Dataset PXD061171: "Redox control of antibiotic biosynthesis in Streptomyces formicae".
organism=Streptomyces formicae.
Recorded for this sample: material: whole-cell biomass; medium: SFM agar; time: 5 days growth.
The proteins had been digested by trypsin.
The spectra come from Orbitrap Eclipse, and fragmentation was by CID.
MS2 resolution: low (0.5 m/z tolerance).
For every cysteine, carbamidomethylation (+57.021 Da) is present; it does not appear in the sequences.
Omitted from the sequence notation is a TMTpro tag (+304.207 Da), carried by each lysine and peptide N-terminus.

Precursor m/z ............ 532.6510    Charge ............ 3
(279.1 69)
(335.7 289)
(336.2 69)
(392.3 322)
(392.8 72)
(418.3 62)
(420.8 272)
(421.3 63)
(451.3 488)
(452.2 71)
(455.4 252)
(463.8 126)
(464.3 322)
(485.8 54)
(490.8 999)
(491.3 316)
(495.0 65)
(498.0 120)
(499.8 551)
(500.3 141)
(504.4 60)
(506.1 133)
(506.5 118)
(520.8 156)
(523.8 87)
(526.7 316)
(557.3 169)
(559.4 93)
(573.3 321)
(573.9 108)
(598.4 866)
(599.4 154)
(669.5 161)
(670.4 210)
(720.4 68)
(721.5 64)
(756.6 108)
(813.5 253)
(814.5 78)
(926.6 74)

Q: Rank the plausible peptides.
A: DHILGSAFK, very strong, 99%

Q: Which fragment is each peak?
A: 451.3 y1 | 598.4 y2 | 669.5 y3 | 756.6 y4 | 813.5 y5 | 926.6 y6 | 463.8 y6^2+ | 520.8 y7^2+ | 557.3 b2 | 279.1 b2^2+ | 670.4 b3 | 420.8 b5^2+ | 499.8 b7^2+ | 573.3 b8^2+ | 490.8 b7-18^2+ | 335.7 b3^2+ or y3^2+ | 392.3 a1 or b4^2+ | 526.7 p-18^3+ | 452.2 y1 M+1 | 599.4 y2 M+1 | 814.5 y5 M+1

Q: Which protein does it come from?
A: Nucleoside ABC transporter, periplasmic nucleoside-binding protein (KY5_5017, A0A291QF21), residues 283 to 291.

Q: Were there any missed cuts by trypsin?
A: No, none.

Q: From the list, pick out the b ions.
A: b2, b3, b5, b7 and b8.